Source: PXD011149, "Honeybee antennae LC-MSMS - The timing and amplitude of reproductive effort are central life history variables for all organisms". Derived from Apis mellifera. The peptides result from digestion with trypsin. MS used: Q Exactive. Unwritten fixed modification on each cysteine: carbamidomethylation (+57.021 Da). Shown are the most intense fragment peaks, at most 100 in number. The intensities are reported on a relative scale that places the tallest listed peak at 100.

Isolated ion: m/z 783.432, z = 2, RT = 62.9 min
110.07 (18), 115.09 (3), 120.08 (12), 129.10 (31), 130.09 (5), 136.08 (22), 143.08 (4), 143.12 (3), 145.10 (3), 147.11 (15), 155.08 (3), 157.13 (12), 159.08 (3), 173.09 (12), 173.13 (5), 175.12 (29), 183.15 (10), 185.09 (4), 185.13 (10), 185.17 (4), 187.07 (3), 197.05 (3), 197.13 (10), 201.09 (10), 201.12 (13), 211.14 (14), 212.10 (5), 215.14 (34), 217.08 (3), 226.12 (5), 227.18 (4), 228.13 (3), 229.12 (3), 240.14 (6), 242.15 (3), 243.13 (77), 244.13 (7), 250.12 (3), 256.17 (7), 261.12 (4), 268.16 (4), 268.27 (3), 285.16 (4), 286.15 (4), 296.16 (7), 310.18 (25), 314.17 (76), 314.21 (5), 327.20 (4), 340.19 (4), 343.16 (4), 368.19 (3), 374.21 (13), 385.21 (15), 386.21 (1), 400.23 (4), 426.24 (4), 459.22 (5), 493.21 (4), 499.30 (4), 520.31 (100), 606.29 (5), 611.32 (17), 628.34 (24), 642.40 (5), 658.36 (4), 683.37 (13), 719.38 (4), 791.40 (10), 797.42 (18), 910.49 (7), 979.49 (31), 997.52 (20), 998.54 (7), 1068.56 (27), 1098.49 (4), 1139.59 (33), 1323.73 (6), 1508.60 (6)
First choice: IEALAASINYPLYK (confidence 0.99)
Mods: none; Calculated monoisotopic mass: 1564.8501 Da; Intensity explained: 69%; Bonds covered: 11 of 13; Protein's organism: Apis mellifera; Measured neutral mass: 1564.849 Da; Stretches of unproven order: I1-E2, P11-L12
Fragment ions: 147.11 = y1 +K; 310.18 = y2 +Y; 520.31 = y4 +PL; 683.37 = y5 +Y; 797.42 = y6 +N; 910.49 = y7 +I; 997.52 = y8 +S; 1068.56 = y9 +A; 1139.59 = y10 +A; 1323.73 = y12 +AL; 243.13 = b2 +IE; 314.17 = b3 +A; 129.10 = y1-H2O; 130.09 = y1-NH3; 296.16 = b3-H2O; 215.14 = a2; 115.09 = int(AA-CO); 143.08 = int(AA); 157.13 = int(AL-CO); 159.08 = int(AS); 173.09 = int(EA-CO); 173.13 = int(SI-CO); 183.15 = int(PL-CO); 185.13 = int(AL); 201.09 = int(EA); 201.12 = int(SI); 211.14 = int(PL); 228.13 = int(IN); 256.17 = int(ALA); 261.12 = int(YP); 327.20 = int(ALAA); 374.21 = int(YPL); 385.21 = int(EALA); 136.08 = immonium Y